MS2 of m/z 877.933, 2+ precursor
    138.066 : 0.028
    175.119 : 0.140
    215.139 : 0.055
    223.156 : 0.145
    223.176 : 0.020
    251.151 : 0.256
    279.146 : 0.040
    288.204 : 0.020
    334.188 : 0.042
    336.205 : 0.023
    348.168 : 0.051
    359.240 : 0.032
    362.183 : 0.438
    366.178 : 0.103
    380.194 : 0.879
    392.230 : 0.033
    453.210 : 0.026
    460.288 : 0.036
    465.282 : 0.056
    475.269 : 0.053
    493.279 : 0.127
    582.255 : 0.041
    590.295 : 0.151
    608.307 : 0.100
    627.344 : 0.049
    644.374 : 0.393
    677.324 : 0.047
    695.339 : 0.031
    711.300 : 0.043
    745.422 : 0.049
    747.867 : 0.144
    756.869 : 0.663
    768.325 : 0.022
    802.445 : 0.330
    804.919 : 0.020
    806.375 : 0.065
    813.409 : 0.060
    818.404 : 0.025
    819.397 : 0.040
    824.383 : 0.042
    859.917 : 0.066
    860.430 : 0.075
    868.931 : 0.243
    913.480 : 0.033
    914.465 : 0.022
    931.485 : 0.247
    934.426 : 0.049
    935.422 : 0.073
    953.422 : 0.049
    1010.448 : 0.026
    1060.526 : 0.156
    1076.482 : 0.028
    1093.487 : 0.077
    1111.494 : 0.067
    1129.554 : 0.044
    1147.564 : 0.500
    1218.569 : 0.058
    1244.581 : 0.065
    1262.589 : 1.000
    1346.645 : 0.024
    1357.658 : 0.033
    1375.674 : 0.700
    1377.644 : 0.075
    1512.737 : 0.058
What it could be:
  EIHLDSEEGTPSTAIR, 99%
PTMs: none
Theoretical neutral mass: 1753.8483 Da
Bonds covered: 14 of 15
From protein: Negative regulator of the PHO system (FUG_LOCUS541842, A0A2H3HR99)
Protein positions: 40-55
Precursor neutral mass: 1753.851 Da
Identified fragments:
y1: 175.119
a2: 215.139
int(IH-CO): 223.156
int(IH): 251.151
y2: 288.204
y3: 359.240
b3-H2O: 362.183
int(HLD): 366.178
b3: 380.194
int(HLDS): 453.210
y4: 460.288
a4: 465.282
b4-H2O: 475.269
b4: 493.279
b5-H2O: 590.295
b5: 608.307
y6-NH3: 627.344
y6: 644.374
b6-H2O: 677.324
b6: 695.339
y7: 745.422
y14-H2O^2: 747.867
y14^2: 756.869
y8: 802.445
b7-H2O: 806.375
y15^2: 813.409
b7: 824.383
precursor-H2O^2: 868.931
y9-H2O: 913.480
y9-NH3: 914.465
y9: 931.485
b8-H2O: 935.422
b8: 953.422
b9: 1010.448
y10: 1060.526
b10-H2O: 1093.487
b10: 1111.494
y11-H2O: 1129.554
y11: 1147.564
y12-H2O: 1244.581
y12: 1262.589
y13-H2O: 1357.658
y13: 1375.674
y14: 1512.737

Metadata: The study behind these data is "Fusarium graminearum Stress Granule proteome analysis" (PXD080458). The biological material was derived from Fusarium graminearum. Digest: trypsin. Which instrument? Q Exactive.